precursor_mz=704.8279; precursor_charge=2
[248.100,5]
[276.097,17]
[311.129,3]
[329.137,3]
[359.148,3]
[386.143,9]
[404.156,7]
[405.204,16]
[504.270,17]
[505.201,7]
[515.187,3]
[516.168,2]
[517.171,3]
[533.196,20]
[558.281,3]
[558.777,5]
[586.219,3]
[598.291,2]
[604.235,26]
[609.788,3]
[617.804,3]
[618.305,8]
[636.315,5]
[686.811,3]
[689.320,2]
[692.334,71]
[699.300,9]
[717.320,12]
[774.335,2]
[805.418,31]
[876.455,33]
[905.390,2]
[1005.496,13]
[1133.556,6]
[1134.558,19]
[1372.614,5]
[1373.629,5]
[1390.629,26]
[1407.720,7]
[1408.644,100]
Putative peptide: [+43.0058]-MTQEALGMVETR (75%)
Interpreted peaks: 248.100 a2+ | 276.097 b2+ | 386.143 b3-H2O+ | 404.156 b3+ | 405.204 y3+ | 504.270 y4+ | 505.201 a4+ | 515.187 b4-H2O+ | 516.168 b4-NH3+ | 533.196 b4+ | 558.281 y10-H2O++ | 586.219 b5-H2O+ | 604.235 b5+ | 617.804 y11++ | 689.320 a6+ | 692.334 y6+ | 699.300 b6-H2O+ | 717.320 b6+ | 774.335 b7+ | 805.418 y7+ | 876.455 y8+ | 905.390 b8+ | 1005.496 y9+ | 1133.556 y10+ | 1408.644 prec+

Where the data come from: Protease used: trypsin.